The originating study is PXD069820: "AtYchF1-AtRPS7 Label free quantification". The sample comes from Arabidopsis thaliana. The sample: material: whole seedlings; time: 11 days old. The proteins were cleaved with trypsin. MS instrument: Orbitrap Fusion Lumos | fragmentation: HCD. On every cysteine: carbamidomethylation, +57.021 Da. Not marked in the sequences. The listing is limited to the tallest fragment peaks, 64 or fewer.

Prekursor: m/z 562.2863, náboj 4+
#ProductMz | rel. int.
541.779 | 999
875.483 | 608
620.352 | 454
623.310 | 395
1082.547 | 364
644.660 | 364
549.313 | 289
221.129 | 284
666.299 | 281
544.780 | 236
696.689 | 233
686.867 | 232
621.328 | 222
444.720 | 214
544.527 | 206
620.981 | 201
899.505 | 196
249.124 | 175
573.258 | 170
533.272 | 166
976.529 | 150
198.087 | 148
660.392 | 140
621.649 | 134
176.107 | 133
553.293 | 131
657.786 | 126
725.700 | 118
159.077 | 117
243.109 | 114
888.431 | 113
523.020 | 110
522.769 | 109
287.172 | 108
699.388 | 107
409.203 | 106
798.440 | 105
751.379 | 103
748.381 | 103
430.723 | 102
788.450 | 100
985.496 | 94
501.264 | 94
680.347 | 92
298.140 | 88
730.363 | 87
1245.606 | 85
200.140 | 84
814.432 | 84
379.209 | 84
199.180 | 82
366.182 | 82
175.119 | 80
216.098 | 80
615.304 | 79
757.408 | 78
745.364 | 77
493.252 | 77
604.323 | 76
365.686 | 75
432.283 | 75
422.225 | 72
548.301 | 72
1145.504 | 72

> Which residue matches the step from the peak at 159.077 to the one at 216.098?
That is a gap of 57.021, so it matches glycine (G) (residue mass 57.021).

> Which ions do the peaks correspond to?
- 159.077: b2
- 175.119: y1
- 198.087: b3-H2O
- 216.098: b3
- 379.209: y6 2+
- 444.720: b9 2+
- 493.252: y9 2+
- 501.264: b10 2+
- 522.769: y19 4+
- 523.020: y19 4+ iso1
- 541.779: y10 2+
- 544.527: y20 4+
- 544.780: y20 4+ iso1
- 549.313: y4
- 620.352: y5
- 620.981: y16 3+
- 623.310: y11 2+
- 644.660: y17 3+
- 696.689: y19 3+
- 725.700: y20 3+
- 745.364: b15 2+
- 748.381: y13 2+
- 751.379: b8
- 757.408: y6
- 814.432: y7
- 888.431: b9
- 985.496: y9
- 1082.547: y10
- 1245.606: y11

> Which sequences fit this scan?
ASGVAHEVHIYPGNGHAFLNR
Confidence in the match: 99%
Other candidates: -